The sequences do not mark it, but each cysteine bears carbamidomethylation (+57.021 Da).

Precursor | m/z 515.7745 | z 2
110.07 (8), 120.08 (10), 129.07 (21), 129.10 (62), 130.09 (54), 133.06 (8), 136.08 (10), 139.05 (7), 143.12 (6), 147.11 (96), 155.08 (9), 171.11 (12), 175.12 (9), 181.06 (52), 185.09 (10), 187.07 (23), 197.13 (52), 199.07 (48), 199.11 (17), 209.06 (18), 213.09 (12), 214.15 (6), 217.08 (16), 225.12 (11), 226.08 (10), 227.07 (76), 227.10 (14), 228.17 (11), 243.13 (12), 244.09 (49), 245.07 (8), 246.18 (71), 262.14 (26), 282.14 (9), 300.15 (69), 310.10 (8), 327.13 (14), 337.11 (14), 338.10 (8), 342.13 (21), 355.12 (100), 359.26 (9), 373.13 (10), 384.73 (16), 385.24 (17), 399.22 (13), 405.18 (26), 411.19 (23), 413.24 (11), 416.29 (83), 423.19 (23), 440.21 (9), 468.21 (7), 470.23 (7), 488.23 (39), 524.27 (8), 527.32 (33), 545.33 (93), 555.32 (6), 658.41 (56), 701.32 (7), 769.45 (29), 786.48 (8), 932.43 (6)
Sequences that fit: {"EDQIEGLVK": "99%"}
Formula: C44H75N11O17
Monoisotopic mass: 1029.5342 Da
Precursor error: +0.2 ppm
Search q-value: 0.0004
Observed mass: 1029.534 Da
Residues the ladder does not order: E1-D2
What each peak is:
* 355.12 = b3-18
* 147.11 = y1
* 545.33 = y5
* 416.29 = y4
* 227.07 = b2-18
* 246.18 = y2
* 300.15 = int IEG
* 129.10 = y1-18
* 658.41 = y6
* 130.09 = y1-17
* 244.09 = int DQ
* 527.32 = y5-18
* 769.45 = y7-17
* 187.07 = int EG
* 384.73 = y7-18^2
* 217.08 = a2
* 399.22 = int EGLV
* 243.13 = int IE
* 171.11 = int GL
* 225.12 = int IE-18
* 228.17 = y2-18
* 413.24 = int IEGL
* 373.13 = b3
* 359.26 = y3
* 282.14 = int IEG-18
* 245.07 = b2
* 468.21 = b4-18
* 143.12 = int GL-28

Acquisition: Organisms in this study: Spodoptera frugiperda and Trichoplusia ni. Recorded for this sample: strain: Sf21; material: cells; extract: tryptic peptides, high pH reversed-phase prefractionated; method: MaxQuant Andromeda peak list, HCD FTMS. The sample was digested using trypsin. Fragment m/z values are singly charged equivalents where a charge could be assigned, and as recorded otherwise.